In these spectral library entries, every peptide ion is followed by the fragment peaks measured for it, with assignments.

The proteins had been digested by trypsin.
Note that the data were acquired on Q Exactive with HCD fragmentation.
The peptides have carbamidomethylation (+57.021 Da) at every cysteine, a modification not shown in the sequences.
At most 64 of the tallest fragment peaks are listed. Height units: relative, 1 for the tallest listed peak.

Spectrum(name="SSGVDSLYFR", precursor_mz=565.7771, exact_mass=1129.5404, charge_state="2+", m_z=np.array([84.045, 84.081, 86.097, 96.820, 101.071, 102.055, 110.072, 115.087, 120.081, 129.066, 129.102, 130.086, 136.076, 143.118, 147.076, 147.112, 157.060, 157.097, 157.133, 171.112, 175.071, 175.119, 183.149, 185.092, 185.128, 191.117, 197.129, 199.108, 199.180, 201.123, 211.145, 214.082, 219.112, 226.118, 231.096, 232.092, 233.164, 242.149, 285.156, 302.134, 303.166, 322.139, 322.186, 400.205, 409.209, 430.731, 435.723, 444.728, 485.250, 598.334, 632.400, 685.364, 700.426, 745.480, 800.392, 817.413, 868.413, 869.413, 870.432, 888.448, 899.459, 903.403, 947.580, 956.482]), height=np.array([0.14, 0.13, 1.00, 0.08, 0.12, 0.27, 0.07, 0.06, 0.37, 0.12, 0.47, 0.07, 0.18, 0.18, 0.32, 0.10, 0.10, 0.10, 0.24, 0.12, 0.24, 0.22, 0.12, 0.06, 0.20, 0.09, 0.06, 0.06, 0.10, 0.08, 0.06, 0.32, 0.05, 0.06, 0.08, 0.22, 0.13, 0.06, 0.09, 0.06, 0.21, 0.18, 0.10, 0.12, 0.22, 0.06, 0.16, 0.43, 0.23, 0.10, 0.07, 0.33, 0.07, 0.05, 0.83, 0.08, 0.07, 0.08, 0.05, 0.27, 0.10, 0.05, 0.07, 0.33]), label=["", "", "imm(L/I)", "", "", "", "", "", "imm(F)", "", "internal-GV-28", "", "imm(Y)", "", "a2", "", "b2-18", "internal-GV", "", "", "b2", "y1", "", "", "", "", "", "", "", "internal-SL", "", "b3-18", "", "", "", "b3", "", "", "", "internal-VDS", "", "", "y2", "", "", "", "", "", "y3", "y4", "", "y5", "", "", "y6", "", "", "", "", "", "y7", "", "", "y8"])
Reliability: high